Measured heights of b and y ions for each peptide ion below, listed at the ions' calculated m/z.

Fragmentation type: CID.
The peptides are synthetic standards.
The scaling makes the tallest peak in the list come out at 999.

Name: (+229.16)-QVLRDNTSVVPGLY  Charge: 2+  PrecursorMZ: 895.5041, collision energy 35
• 295.165,20 (y(2))
• 358.229,20 (b(1))
• 449.239,440 (y(4))
• 457.297,20 (b(2))
• 528.804,10 (b(7)^2)
• 548.308,80 (y(5))
• 570.381,20 (b(3))
• 572.320,140 (b(8)^2)
• 621.854,370 (b(9)^2)
• 671.388,859 (b(10)^2)
• 719.914,60 (b(11)^2)
• 726.482,30 (b(4))
• 734.408,10 (y(7))
• 748.425,310 (b(12)^2)
• 804.967,579 (b(13)^2)
• 841.509,120 (b(5))
• 949.499,10 (y(9))
• 955.552,10 (b(6))
• 1056.600,20 (b(7))
• 1143.632,30 (b(8))
• 1220.627,10 (y(11))
• 1242.700,160 (b(9))
• 1333.711,20 (y(12))
• 1341.769,999 (b(10))
• 1432.779,20 (y(13))

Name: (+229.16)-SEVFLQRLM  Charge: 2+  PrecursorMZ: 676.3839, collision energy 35
• 263.142,20 (y(2))
• 317.202,60 (b(1))
• 404.231,20 (y(6)^2)
• 419.243,40 (y(3))
• 446.245,190 (b(2))
• 518.286,20 (y(8)^2)
• 545.313,999 (b(3))
• 547.302,60 (y(4))
• 601.858,230 (b(8)^2)
• 660.386,70 (y(5))
• 692.382,250 (b(4))
• 805.466,190 (b(5))
• 807.455,120 (y(6))
• 906.523,170 (y(7))
• 933.524,110 (b(6))
• 1035.566,60 (y(8))

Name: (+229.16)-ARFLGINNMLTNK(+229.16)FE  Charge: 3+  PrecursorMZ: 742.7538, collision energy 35
• 229.158,20 (b(2)^2)
• 295.129,40 (y(2))
• 301.207,40 (b(1))
• 359.234,40 (b(4)^2)
• 387.745,40 (b(5)^2)
• 434.242,20 (y(5)^2)
• 444.287,50 (b(6)^2)
• 457.308,40 (b(2))
• 490.784,20 (y(6)^2)
• 501.308,180 (b(7)^2)
• 556.305,60 (y(7)^2)
• 558.330,849 (b(8)^2)
• 604.377,60 (b(3))
• 613.326,330 (y(8)^2)
• 623.850,999 (b(9)^2)
• 652.387,160 (y(3))
• 670.348,90 (y(9)^2)
• 680.392,839 (b(10)^2)
• 717.461,160 (b(4))
• 726.890,180 (y(10)^2)
• 730.916,240 (b(11)^2)
• 755.400,20 (y(11)^2)
• 766.430,320 (y(4))
• 774.482,20 (b(5))
• 787.937,110 (b(12)^2)
• 811.942,30 (y(12)^2)
• 867.477,739 (y(5))
• 887.566,110 (b(6))
• 963.527,60 (y(14)^2)
• 966.566,150 (b(13)^2)
• 980.561,300 (y(6))
• 1001.609,60 (b(7))
• 1040.100,60 (b(14)^2)
• 1111.602,90 (y(7))
• 1115.652,70 (b(8))
• 1225.645,20 (y(8))
• 1246.693,70 (b(9))
• 1339.688,20 (y(9))
• 1359.777,20 (b(10))

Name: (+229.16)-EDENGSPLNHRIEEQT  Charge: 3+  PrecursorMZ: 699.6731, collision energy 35
• 248.124,64 (y(2))
• 359.213,48 (b(1))
• 456.730,32 (y(7)^2)
• 474.240,209 (b(2))
• 513.752,16 (y(8)^2)
• 570.294,16 (y(9)^2)
• 603.282,161 (b(3))
• 619.293,435 (y(5))
• 662.336,209 (y(11)^2)
• 717.325,81 (b(4))
• 739.863,242 (b(11)^2)
• 747.868,48 (y(13)^2)
• 774.347,145 (b(5))
• 775.394,226 (y(6))
• 796.405,177 (b(12)^2)
• 812.390,113 (y(14)^2)
• 861.379,999 (b(6))
• 869.903,16 (y(15)^2)
• 912.453,129 (y(7))
• 925.448,483 (b(14)^2)
• 958.432,16 (b(7))
• 989.477,177 (b(15)^2)
• 1026.496,113 (y(8))
• 1071.516,32 (b(8))
• 1185.558,32 (b(9))
• 1236.633,97 (y(10))

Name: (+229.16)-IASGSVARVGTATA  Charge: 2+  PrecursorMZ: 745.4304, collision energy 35
• 343.254,425 (b(1))
• 363.187,34 (y(4))
• 414.291,276 (b(2))
• 423.246,23 (y(9)^2)
• 466.762,11 (y(10)^2)
• 486.295,218 (b(8)^2)
• 495.272,34 (y(11)^2)
• 501.323,218 (b(3))
• 519.277,34 (y(6))
• 535.830,57 (b(9)^2)
• 538.788,34 (y(12)^2)
• 558.345,103 (b(4))
• 564.340,103 (b(10)^2)
• 574.307,34 (y(13)^2)
• 614.864,172 (b(11)^2)
• 645.377,299 (b(5))
• 650.383,390 (b(12)^2)
• 675.378,195 (y(7))
• 700.907,999 (b(13)^2)
• 815.482,161 (b(7))
• 845.484,92 (y(9))
• 932.516,138 (y(10))
• 971.584,80 (b(8))
• 989.537,310 (y(11))
• 1070.652,23 (b(9))
• 1076.569,482 (y(12))
• 1127.673,34 (b(10))
• 1147.607,861 (y(13))
• 1228.721,46 (b(11))
• 1299.758,23 (b(12))

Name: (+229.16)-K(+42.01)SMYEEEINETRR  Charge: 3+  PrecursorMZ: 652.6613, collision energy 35
• 216.638,100 (y(3)^2)
• 244.158,20 (b(2)^2)
• 281.159,30 (y(4)^2)
• 331.220,10 (y(2))
• 338.180,50 (y(5)^2)
• 391.209,30 (b(4)^2)
• 394.722,320 (y(6)^2)
• 400.276,150 (b(1))
• 432.268,70 (y(3))
• 455.731,20 (b(5)^2)
• 459.244,310 (y(7)^2)
• 487.308,160 (b(2))
• 520.252,50 (b(6)^2)
• 523.765,619 (y(8)^2)
• 561.310,50 (y(4))
• 584.773,20 (b(7)^2)
• 588.286,50 (y(9)^2)
• 618.348,480 (b(3))
• 641.315,110 (b(8)^2)
• 669.818,70 (y(10)^2)
• 675.353,90 (y(5))
• 698.337,10 (b(9)^2)
• 735.338,80 (y(11)^2)
• 762.858,60 (b(10)^2)
• 778.854,370 (y(12)^2)
• 781.412,410 (b(4))
• 788.437,50 (y(6))
• 891.432,999 (b(12)^2)
• 910.454,559 (b(5))
• 917.480,30 (y(7))
• 1039.497,330 (b(6))
• 1046.522,20 (y(8))
• 1168.539,340 (b(7))
• 1281.623,50 (b(8))
• 1395.666,20 (b(9))
• 1524.709,50 (b(10))
• 1625.757,10 (b(11))

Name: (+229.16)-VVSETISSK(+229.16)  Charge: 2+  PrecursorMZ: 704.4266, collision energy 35
• 329.239,699 (b(1))
• 376.276,480 (y(1))
• 428.307,370 (b(2))
• 447.261,40 (y(6)^2)
• 463.308,310 (y(2))
• 490.777,60 (y(7)^2)
• 515.339,230 (b(3))
• 540.311,100 (y(8)^2)
• 550.340,679 (y(3))
• 644.382,569 (b(4))
• 663.424,330 (y(4))
• 745.429,330 (b(5))
• 764.472,629 (y(5))
• 858.513,250 (b(6))
• 893.514,280 (y(6))
• 945.545,200 (b(7))
• 980.546,809 (y(7))
• 1032.578,130 (b(8))
• 1079.615,999 (y(8))